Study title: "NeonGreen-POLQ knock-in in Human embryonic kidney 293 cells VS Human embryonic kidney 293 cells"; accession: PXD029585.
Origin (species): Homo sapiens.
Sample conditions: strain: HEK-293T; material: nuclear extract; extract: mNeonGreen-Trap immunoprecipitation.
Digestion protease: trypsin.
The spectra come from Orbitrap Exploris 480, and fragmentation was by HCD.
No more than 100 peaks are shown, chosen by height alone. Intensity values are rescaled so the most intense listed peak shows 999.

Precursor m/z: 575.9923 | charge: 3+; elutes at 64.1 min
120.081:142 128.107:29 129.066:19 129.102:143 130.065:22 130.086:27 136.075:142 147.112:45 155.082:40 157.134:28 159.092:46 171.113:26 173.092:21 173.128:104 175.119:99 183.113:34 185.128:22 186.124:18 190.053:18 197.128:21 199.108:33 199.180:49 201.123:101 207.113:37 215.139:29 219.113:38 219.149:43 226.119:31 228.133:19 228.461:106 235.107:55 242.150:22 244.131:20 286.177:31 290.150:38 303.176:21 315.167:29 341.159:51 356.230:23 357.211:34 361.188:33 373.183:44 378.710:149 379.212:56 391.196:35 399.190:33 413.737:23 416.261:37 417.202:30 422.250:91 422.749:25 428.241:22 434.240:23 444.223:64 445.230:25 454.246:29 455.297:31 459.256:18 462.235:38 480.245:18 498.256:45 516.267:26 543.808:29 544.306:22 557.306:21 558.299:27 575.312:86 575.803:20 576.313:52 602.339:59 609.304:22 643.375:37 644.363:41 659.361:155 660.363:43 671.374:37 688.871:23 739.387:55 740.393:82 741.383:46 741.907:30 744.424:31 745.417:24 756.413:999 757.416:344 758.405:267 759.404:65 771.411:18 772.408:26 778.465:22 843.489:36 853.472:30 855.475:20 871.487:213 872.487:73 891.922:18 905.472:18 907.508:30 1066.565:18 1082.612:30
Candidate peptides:
- VTESVKNIVPGWLQR (99%)
Explained intensity: 61%
Backbone bonds with an ion: 12 of 14
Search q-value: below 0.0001
Neutral mass: 1724.955 Da
Order taken from the database: V1-T2, E3-S4
Interpreted peaks: 175.119 = y1 | 303.176 = y2 | 416.261 = y3 | 602.339 = y4 | 659.361 = y5 | 756.413 = y6 | 378.710 = y6^2+ | 855.475 = y7 | 428.241 = y7^2+ | 1082.612 = y9 | 201.123 = b2 | 417.202 = b4 | 516.267 = b5 | 644.363 = b6 | 758.405 = b7 | 871.487 = b8 | 739.387 = y6-NH3 | 183.113 = b2-H2O | 399.190 = b4-H2O | 498.256 = b5-H2O | 740.393 = b7-H2O | 741.383 = b7-NH3 | 853.472 = b8-H2O | 173.128 = a2 | 843.489 = a8 | 155.082 = int PG | 197.128 = int VP | 228.133 = int NI | 242.150 = int LQ | 341.159 = int PGW | 356.230 = int KNI | 454.246 = int PGWL | 455.297 = int VKNI | 159.092 = W immonium | 379.212 = y6^2+ isotope | 660.363 = y5 isotope | 757.416 = y6 isotope | 759.404 = b7 isotope | 872.487 = b8 isotope